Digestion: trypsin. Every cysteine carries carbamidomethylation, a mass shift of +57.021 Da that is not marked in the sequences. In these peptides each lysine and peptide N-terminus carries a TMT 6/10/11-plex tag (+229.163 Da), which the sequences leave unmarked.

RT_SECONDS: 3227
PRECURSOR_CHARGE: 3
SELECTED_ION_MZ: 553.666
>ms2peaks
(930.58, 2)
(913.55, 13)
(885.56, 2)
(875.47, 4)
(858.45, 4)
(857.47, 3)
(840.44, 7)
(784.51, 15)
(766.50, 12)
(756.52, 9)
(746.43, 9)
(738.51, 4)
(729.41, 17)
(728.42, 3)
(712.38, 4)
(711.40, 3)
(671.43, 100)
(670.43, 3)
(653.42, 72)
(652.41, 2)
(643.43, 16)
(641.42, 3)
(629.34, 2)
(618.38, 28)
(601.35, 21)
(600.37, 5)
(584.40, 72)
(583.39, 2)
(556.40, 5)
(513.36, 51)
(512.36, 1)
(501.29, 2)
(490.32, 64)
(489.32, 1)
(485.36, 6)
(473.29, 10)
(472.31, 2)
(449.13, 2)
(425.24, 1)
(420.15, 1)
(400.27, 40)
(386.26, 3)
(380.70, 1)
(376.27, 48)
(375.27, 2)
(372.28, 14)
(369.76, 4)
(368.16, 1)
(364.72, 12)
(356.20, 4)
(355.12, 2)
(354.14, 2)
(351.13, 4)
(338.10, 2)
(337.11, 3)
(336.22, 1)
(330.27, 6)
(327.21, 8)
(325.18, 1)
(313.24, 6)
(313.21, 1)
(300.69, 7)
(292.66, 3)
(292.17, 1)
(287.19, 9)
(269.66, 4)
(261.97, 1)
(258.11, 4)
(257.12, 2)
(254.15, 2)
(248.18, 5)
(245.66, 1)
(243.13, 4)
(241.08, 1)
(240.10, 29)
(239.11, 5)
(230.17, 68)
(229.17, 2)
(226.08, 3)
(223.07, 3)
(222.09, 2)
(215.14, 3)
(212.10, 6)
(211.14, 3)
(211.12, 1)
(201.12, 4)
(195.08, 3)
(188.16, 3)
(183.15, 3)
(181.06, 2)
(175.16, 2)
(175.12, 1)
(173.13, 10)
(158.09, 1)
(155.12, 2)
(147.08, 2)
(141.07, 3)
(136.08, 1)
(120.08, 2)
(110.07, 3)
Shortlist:
1) GILASIEQQNK, very high, 99%
PTMs: only the fixed ones; Theoretical neutral mass: 1657.9769 Da; Explained intensity: 81%; Cleavages seen: 10 of 10; Precursor neutral mass: 1657.976 Da
Matched peaks: int SI-CO (173.13), int SI (201.12), int IE-CO (215.14), tag ion (230.17), int EQ-H2O (240.10), int IE (243.13), y2^2 (245.66), int QQ (257.12), int EQ (258.11), b1 (287.19), a2 (372.28), y1 (376.27), b2 (400.27), y2-H2O (472.31), y2-NH3 (473.29), a3 (485.36), y2 (490.32), b3 (513.36), a4 (556.40), b4 (584.40), y3-H2O (600.37), y3-NH3 (601.35), y3 (618.38), a5 (643.43), b5-H2O (653.42), b5 (671.43), y4-H2O (728.42), y4-NH3 (729.41), y4 (746.43), a6 (756.52), b6-H2O (766.50), b6 (784.51), y5-H2O (857.47), y5-NH3 (858.45), y5 (875.47), a7 (885.56), b7 (913.55)